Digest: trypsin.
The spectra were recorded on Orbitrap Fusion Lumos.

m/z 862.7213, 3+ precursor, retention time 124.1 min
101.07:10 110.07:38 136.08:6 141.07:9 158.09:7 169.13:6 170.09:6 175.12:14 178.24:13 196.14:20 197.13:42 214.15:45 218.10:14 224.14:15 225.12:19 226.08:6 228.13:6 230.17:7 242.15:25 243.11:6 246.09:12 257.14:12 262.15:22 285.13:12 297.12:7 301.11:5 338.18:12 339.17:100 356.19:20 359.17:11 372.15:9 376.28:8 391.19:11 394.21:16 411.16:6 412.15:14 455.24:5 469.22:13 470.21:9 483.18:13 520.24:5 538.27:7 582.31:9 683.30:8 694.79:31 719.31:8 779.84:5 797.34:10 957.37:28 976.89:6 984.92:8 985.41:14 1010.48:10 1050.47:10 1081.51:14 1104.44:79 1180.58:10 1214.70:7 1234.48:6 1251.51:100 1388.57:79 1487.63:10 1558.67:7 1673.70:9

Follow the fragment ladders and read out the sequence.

The precursor at m/z 862.7213, charge 3+, has a neutral mass of 2585.142 Da.

From the C-terminus, the y series, with water plus one proton (19.018) as its origin:
y1 175.12: +156.10 = R
y2 262.15: +87.03 = S
y3 391.19: +129.04 = E
y4 520.24: +129.05 = E
y5 683.30: +163.06 = Y
y6 797.34: +114.04 = N
y7 957.37: +160.03 = C(+57.02)
y8 1104.44: +147.07 = F
y9 1251.51: +147.07 = F
y10 1388.57: +137.06 = H
y11 1487.63: +99.06 = V
y12 1558.67: +71.04 = A
y13 1673.70: +115.03 = D
Whole peptide (MH+) minus the last y ion: 912.45 = a gap of unknown composition

b series, N-terminal end first, starting from the mass of a proton (1.007):
b2 242.15: +241.14 = possibly L/I + Q (order not shown)
b3 356.19: +114.04 = N

The complement of y 1673.70 lies 557.27 from b 356.19: a gap of unknown composition

From these steps alone: [gap 241.14]N[gap 557.27]DAVHFFC(cam)NYEESR.

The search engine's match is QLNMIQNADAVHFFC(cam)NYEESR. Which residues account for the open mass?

241.14 Da is QL, whose residues add up to 241.143.
557.27 Da is MIQNA, whose residues add up to 557.263.
Calculated mass 2585.143 Da; observed 2585.142 Da.

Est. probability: 99%
Explained peaks: y1 at 175.12 | y2 at 262.15 | y3 at 391.19 | y4 at 520.24 | y5 at 683.30 | y6 at 797.34 | y7 at 957.37 | y8 at 1104.44 | y9 at 1251.51 | y10 at 1388.57 | y10++ at 694.79 | y11 at 1487.63 | y12 at 1558.67 | y12++ at 779.84 | y13 at 1673.70 | y17++ at 1050.47 | b2 at 242.15 | b3 at 356.19 | y1-NH3 at 158.09 | y9-NH3 at 1234.48 | y16-H2O++ at 984.92 | y16-NH3++ at 985.41 | b2-H2O at 224.14 | b2-NH3 at 225.12 | b3-H2O at 338.18 | b3-NH3 at 339.17 | b4-H2O at 469.22 | b4-NH3 at 470.21 | b5-H2O at 582.31 | b9-H2O at 1010.48 | b10-H2O at 1081.51 | b11-H2O at 1180.58 | a1 at 101.07 | a2 at 214.15 | NM-CO internal at 218.10 | LN internal at 228.13 | QN internal at 243.11 | NM internal at 246.09 | HF-CO internal at 257.14 | HF internal at 285.13 | NAD internal at 301.11 | LNM internal at 359.17 | NADA internal at 372.15 | AVHF internal at 455.24 | imm H at 110.07 | imm Y at 136.08